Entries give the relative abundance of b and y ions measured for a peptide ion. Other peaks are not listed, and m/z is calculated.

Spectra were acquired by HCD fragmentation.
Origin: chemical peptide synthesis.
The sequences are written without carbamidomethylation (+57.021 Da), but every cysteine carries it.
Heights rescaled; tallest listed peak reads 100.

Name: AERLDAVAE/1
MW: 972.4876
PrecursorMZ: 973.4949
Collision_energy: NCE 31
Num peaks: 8
201.087 8 b2
357.188 20 b3
470.272 6 b4
585.299 100 b5
656.336 14 b6
755.405 19 b7
773.415 21 y7
826.442 19 b8

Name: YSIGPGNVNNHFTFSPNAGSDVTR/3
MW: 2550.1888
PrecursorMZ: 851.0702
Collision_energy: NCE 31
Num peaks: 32
175.119 13 y1
251.103 54 b2
276.167 4 y2
364.187 3 b3
375.235 23 y3
421.208 10 b4
458.728 36 y9 2+
490.262 6 y4
502.244 9 y10 2+
577.294 7 y5
634.315 36 y6
705.353 34 y7
768.365 10 y14 2+
818.381 2 b15 2+
819.396 22 y8
825.387 2 y15 2+
882.408 13 y16 2+
916.448 100 y9
931.943 9 y17 2+
988.964 9 y18 2+
1003.480 52 y10
1017.475 13 y19 2+
1066.001 70 y20 2+
1094.512 88 y21 2+
1150.549 30 y11
1151.054 9 y22 2+
1194.570 6 y23 2+
1251.596 45 y12
1398.665 29 y13
1535.724 11 y14
1649.767 3 y15
1763.810 3 y16

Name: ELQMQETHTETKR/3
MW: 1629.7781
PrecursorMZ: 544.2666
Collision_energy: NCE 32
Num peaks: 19
175.119 24 y1
243.134 8 b2
303.214 2 y2
317.680 2 y5 2+
371.193 6 b3
386.209 15 y6 2+
404.262 10 y3
436.733 18 y7 2+
501.254 30 y8 2+
533.304 8 y4
565.283 34 y9 2+
630.804 100 y10 2+
634.352 24 y5
694.833 26 y11 2+
751.375 2 y12 2+
771.411 15 y6
872.458 13 y7
1001.501 9 y8
1129.560 5 y9

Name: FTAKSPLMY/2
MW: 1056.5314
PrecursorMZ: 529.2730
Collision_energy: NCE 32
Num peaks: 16
182.081 100 y1
249.123 19 b2
313.122 40 y2
316.674 19 b6 2+
320.160 2 b3
373.216 1 b7 2+
448.255 13 b4
523.258 19 y4
535.287 23 b5
610.291 7 y5
632.340 12 b6
738.385 6 y6
745.424 80 b7
809.423 22 y7
876.465 18 b8
910.470 8 y8

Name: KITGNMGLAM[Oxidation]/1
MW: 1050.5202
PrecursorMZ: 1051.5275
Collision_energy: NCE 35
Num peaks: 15
166.053 42 y1
237.090 80 y2
242.186 16 b2
343.234 19 b3
350.174 18 y3
400.255 19 b4
407.196 28 y4
514.298 31 b5
538.236 26 y5
645.339 80 b6
702.360 52 b7
709.301 5 y7
810.348 11 y8
815.444 100 b8
886.482 86 b9

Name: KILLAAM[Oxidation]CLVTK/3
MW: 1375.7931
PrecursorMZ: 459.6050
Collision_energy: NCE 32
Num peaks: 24
147.113 39 y1
242.186 6 b2
248.160 69 y2
270.199 2 b5 2+
305.718 2 b6 2+
310.675 3 y5 2+
347.229 49 y3
355.270 18 b3
379.236 4 b7 2+
384.193 13 y6 2+
419.712 6 y7 2+
455.230 2 y8 2+
460.313 31 y4
468.354 40 b4
539.392 65 b5
568.314 3 y10 2+
610.429 76 b6
620.344 100 y5
757.464 9 b7
767.379 35 y6
838.416 15 y7
909.453 8 y8
917.495 8 b8
1030.579 2 b9

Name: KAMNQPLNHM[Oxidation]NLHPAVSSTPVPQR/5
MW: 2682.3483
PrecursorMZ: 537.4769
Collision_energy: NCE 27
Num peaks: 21
175.119 5 y1
200.619 12 y3 2+
298.679 11 y5 2+
303.178 2 y2
400.230 100 y3
499.299 4 y4
515.919 1 b13 3+
571.949 8 b15 3+
573.281 1 b5
596.352 18 y5
604.971 16 b16 3+
633.982 14 b17 3+
634.320 14 y17 3+
648.303 1 b11 2+
662.993 6 b18 3+
670.334 1 b6
696.675 5 b19 3+
773.374 9 b13 2+
857.419 1 b15 2+
906.953 2 b16 2+
950.469 2 b17 2+

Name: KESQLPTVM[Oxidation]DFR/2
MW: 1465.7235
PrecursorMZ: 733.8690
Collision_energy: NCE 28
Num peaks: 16
175.119 5 y1
258.145 8 b2
322.187 70 y2
345.177 3 b3
441.213 5 y7 2+
473.235 5 b4
584.250 5 y4
586.320 38 b5
784.366 5 y6
881.419 100 y7
883.488 5 b8
994.503 16 y8
1122.561 5 y9
1145.551 27 b10
1209.593 16 y10
1338.636 5 y11

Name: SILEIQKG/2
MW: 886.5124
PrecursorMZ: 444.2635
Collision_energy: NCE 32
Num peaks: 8
201.123 85 b2
204.134 75 y2
332.193 36 y3
344.205 5 y6 2+
443.250 5 b4
445.277 56 y4
574.320 53 y5
687.404 100 y6

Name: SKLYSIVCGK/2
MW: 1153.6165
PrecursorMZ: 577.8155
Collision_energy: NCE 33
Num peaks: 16
147.113 6 y1
204.134 17 y2
216.134 88 b2
329.218 45 b3
364.165 65 y3
463.233 38 y4
492.282 12 b4
534.299 14 y9 2+
576.317 17 y5
579.314 3 b5
663.349 63 y6
692.398 3 b6
791.466 3 b7
826.413 100 y7
939.497 90 y8
951.497 1 b8